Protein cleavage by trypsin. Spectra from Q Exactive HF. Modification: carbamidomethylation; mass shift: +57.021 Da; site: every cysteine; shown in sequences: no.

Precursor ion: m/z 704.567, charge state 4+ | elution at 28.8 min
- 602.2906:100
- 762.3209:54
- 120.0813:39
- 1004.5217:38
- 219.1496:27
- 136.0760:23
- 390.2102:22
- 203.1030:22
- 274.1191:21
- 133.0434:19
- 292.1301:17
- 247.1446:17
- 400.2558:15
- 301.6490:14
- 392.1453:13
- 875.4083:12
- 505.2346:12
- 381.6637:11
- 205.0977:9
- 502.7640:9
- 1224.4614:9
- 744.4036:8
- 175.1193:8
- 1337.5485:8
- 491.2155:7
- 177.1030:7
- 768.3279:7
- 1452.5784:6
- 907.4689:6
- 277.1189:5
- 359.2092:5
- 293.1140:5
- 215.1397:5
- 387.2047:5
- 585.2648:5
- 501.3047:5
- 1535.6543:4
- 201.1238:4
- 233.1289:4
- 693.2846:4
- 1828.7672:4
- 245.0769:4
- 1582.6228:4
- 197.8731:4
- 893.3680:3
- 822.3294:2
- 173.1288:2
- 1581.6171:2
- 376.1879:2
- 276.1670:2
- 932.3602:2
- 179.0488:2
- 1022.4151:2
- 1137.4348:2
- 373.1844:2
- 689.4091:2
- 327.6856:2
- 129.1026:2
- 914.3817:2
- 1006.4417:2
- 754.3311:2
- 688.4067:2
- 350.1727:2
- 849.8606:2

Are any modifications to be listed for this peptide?
No, there is none to report.

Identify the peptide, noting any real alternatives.
VFEDLSDEAERDEYELLCPDNTR
Probability correct: 99%
Alternatives: nothing close

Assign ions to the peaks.
* 175.1193 = y1
* 276.1670 = y2
* 390.2102 = y3
* 505.2346 = y4
* 602.2906 = y5
* 301.6490 = y5^2
* 762.3209 = y6
* 381.6637 = y6^2
* 875.4083 = y7
* 247.1446 = b2
* 376.1879 = b3
* 491.2155 = b4
* 1006.4417 = b9
* 1535.6543 = b13
* 768.3279 = b13^2
* 849.8606 = b14^2
* 914.3817 = b15^2
* 373.1844 = y3-NH3
* 585.2648 = y5-NH3
* 219.1496 = a2
* 173.1288 = internal LS-CO
* 201.1238 = internal LS
* 245.0769 = internal ED
* 277.1189 = internal FE
* 293.1140 = internal EY
* 387.2047 = internal LLC
* 392.1453 = internal FED
* 120.0813 = immonium F
* 133.0434 = immonium C(cam)
* 136.0760 = immonium Y

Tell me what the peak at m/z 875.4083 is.
m/z 875.4083 is assigned as y7, that is, the last 7 residues (LCPDNTR), charge 1+.